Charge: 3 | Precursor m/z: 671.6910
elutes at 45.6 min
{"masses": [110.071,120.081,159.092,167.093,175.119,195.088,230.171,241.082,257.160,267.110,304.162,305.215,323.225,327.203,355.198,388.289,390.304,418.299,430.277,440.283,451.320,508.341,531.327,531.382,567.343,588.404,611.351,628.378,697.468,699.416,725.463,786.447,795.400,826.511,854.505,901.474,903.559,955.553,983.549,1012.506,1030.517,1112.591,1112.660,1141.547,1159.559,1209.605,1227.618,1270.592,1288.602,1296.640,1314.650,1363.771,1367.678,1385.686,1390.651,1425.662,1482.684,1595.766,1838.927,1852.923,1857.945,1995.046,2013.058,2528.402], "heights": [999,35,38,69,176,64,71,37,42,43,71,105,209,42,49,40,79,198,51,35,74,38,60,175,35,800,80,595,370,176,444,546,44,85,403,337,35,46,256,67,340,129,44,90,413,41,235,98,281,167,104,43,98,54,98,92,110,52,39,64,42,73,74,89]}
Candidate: (+304.21)-LIGHEEEDSAPTGVVR
Match probability: 0.99
Theoretical neutral mass: 2012.0499 Da; Mass error: +0.6 ppm; Share of listed intensity explained: 87%; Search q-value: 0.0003; Neutral mass: 2012.051 Da; Order not fixed by the main ion series: G13-V15
Annotated peaks: 110.071 is imm H; 588.404 is b3; 628.378 is y6; 786.447 is y8; 725.463 is b4; 1159.559 is y11; 854.505 is b5; 697.468 is a4; 1030.517 is y10; 901.474 is y9; 1288.602 is y12; 983.549 is b6; 1227.618 is b8; 418.299 is b1; 175.119 is y1; 699.416 is y7; 531.382 is b2; 1296.640 is b9-H2O; 1112.591 is b7; 1482.684 is y14; 305.215 is tag ion; 1314.650 is b9; 1270.592 is y12-H2O; 1367.678 is b10-H2O; 1425.662 is y13; 1141.547 is y11-H2O; 826.511 is a5; 611.351 is y6-NH3; 390.304 is a1; 2013.058 is p; 167.093 is int. GH-CO; 1012.506 is y10-H2O; 195.088 is int. GH; 531.327 is y5; 1385.686 is b10; 1595.766 is y15; 430.277 is y4; 355.198 is int. PTGV; 955.553 is a6; 267.110 is int. HE; 257.160 is y2-NH3; 1209.605 is b8-H2O

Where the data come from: Species sampled: Rattus norvegicus. Experimental condition: material: hippocampus; time: young adult (8 weeks old at start); tmt mix: ethanol gavage and water gavage rats; fraction: 15. Cleaved with trypsin. The experiment used Q Exactive HF as its mass spectrometer.